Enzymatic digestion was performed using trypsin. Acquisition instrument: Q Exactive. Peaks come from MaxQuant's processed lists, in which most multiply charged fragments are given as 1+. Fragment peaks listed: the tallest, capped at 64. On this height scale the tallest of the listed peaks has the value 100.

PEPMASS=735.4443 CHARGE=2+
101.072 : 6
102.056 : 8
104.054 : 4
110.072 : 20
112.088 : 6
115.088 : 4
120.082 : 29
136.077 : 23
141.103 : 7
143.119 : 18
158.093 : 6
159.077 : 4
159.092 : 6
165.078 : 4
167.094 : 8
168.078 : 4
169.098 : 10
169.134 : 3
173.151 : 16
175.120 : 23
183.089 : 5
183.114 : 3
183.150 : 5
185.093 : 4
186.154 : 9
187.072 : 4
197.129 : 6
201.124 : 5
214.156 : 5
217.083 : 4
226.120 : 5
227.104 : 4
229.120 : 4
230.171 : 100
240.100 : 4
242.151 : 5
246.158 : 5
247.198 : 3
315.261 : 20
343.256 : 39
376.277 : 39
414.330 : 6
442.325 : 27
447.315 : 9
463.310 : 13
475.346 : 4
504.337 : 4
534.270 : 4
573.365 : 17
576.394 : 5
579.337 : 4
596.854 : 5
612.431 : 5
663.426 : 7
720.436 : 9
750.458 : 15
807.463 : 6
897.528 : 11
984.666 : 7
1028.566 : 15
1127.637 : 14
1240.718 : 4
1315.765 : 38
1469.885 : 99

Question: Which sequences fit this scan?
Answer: [+229.1629]-LVMFSSLSK[+229.1629], 99%

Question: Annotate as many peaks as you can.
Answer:
- y1, 376.28
- y2, 463.31
- y3, 576.39
- y4, 663.43
- y5, 750.46
- y6, 897.53
- y7, 1028.57
- y8, 1127.64
- b1, 343.26
- b2, 442.33
- b3, 573.37
- b4, 720.44
- b5, 807.46
- a1, 315.26
- a2, 414.33
- precursor, 1469.89
- immonium M, 104.05
- immonium F, 120.08
- intact tag, 230.17

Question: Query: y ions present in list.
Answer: y1, y2, y3, y4, y5, y6, y7 and y8.

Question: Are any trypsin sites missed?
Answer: Zero.

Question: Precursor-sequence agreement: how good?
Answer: Calculated m/z: 735.4437; error: +0.8 ppm.